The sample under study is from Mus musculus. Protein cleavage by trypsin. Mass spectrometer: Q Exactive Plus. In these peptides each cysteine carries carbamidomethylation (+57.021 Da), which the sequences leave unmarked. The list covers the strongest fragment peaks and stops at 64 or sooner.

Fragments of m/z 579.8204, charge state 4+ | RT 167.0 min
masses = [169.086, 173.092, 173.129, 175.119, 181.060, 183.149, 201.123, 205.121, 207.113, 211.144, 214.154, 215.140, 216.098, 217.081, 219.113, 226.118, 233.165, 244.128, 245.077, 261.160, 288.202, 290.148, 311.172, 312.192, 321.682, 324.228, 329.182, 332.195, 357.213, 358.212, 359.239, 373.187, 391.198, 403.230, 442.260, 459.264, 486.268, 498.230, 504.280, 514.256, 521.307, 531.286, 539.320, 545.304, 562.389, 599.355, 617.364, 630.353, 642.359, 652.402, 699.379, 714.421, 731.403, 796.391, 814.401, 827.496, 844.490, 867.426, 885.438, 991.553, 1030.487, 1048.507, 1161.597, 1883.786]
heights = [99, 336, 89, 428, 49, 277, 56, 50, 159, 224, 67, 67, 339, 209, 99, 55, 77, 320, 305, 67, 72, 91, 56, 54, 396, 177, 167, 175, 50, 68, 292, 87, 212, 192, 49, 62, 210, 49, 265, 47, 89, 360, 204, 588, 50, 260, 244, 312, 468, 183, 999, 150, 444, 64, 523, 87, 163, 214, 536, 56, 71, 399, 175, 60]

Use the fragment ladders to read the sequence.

The precursor ion (m/z 579.8204, charge 4+) has a neutral mass of 2315.252 Da.

We read the y series from the C-terminus, starting from water plus a proton (19.018):
y1 175.119: +156.101 = R
y2 288.202: +113.083 = L/I
y3 359.239: +71.037 = A
y(n) 545.304: +186.065 = a gap that may be W, or A + D, or E + G (this step gives no order)
y(n) 642.359: +97.055 = P
y(n) 699.379: +57.020 = G
y(n) 814.401: +115.022 = D
y(n) 885.438: +71.037 = A
y(n) 1048.507: +163.069 = Y
y(n) 1161.597: +113.090 = L/I
What remains between the final y ion and the whole peptide (MH+)? 1154.66 = an unread stretch

Reading the b ions from the N-terminus, with a proton (1.007) as the start:
b2 173.092: +172.085 = a gap that may be A + T (this step gives no order)
b3 244.128: +71.036 = A
b4 391.198: +147.070 = F
b5 504.280: +113.082 = L/I
b6 617.364: +113.084 = L/I
b7 714.421: +97.057 = P
b8 827.496: +113.075 = L/I

Between the cleavages of b 827.496 and y 1161.597, by the precursor mass: 328.17 = an unread stretch

From these steps alone: <172.085>AFLLPL<328.17>LYADGP<186.065>ALR. Leu and Ile weigh the same, so both are written L.

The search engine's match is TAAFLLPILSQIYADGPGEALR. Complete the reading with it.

172.085 = TA (calculated 172.085)
328.17 = LSQ (calculated 328.175)
186.065 = GE (calculated 186.064)
Whole peptide: calculated 2315.253 Da, measured 2315.252.

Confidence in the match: secure, 99%
Fragment assignments:
173.092 b2
173.129 LS-CO internal
175.119 y1
183.149 LP-CO internal
201.123 LS internal
211.144 LP internal
216.098 SQ internal
219.113 AF internal
226.118 b3-H2O
233.165 FL-CO internal
244.128 b3
261.160 FL internal
288.202 y2
290.148 AAF internal
311.172 LSQ-H2O internal
321.682 y6++
324.228 LLP internal
329.182 LSQ internal
332.195 AFL internal
359.239 y3
373.187 b4-H2O
391.198 b4
403.230 AAFL internal
486.268 b5-H2O
504.280 b5
539.320 PILSQ internal
545.304 y5
599.355 b6-H2O
617.364 b6
642.359 y6
652.402 PILSQI internal
699.379 y7
714.421 b7
796.391 y8-H2O
814.401 y8
827.496 b8
867.426 y9-H2O
885.438 y9
1030.487 y10-H2O
1048.507 y10
1161.597 y11